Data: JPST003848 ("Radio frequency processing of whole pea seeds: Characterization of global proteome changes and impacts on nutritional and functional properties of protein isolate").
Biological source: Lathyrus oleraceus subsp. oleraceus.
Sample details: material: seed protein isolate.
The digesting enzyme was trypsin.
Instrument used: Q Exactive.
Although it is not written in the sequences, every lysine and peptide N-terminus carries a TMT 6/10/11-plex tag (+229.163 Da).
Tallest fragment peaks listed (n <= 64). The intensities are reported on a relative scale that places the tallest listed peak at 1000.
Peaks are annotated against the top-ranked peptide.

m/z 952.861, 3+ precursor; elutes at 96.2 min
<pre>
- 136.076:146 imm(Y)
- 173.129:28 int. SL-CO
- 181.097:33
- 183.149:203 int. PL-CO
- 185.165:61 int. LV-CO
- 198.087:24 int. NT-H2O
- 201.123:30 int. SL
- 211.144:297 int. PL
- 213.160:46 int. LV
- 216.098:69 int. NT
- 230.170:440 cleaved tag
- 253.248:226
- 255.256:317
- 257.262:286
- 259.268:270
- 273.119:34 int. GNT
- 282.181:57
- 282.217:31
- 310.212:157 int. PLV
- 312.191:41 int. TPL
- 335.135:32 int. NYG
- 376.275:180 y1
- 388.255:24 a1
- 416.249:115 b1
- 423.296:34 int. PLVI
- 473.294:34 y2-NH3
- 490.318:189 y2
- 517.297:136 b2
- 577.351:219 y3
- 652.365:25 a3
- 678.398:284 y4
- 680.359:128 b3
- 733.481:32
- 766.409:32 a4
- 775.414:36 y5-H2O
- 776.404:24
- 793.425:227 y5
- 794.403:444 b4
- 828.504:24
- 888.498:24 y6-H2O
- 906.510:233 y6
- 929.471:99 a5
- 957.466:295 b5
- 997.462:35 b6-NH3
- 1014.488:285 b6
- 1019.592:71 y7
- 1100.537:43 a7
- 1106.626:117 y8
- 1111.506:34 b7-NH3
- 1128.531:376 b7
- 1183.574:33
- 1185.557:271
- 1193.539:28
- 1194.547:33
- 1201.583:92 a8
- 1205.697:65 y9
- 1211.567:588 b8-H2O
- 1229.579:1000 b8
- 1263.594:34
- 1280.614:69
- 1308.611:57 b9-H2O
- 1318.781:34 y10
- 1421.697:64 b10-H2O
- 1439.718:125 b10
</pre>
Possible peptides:
  WTYNYGNTPLVIVSLLDTSNK, 99%
Modified residues: only the fixed ones | Intensity explained: 81% | Bond coverage: 19 of 20 | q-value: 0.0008 | From protein: Cupin type-1 domain-containing protein (KIW84_032049, A0A9D4XTC5) | Location: 156-176 | Neutral mass: 2855.561 Da | Specificity: one end was not made by the enzyme | Stretches of unproven order: P9-L10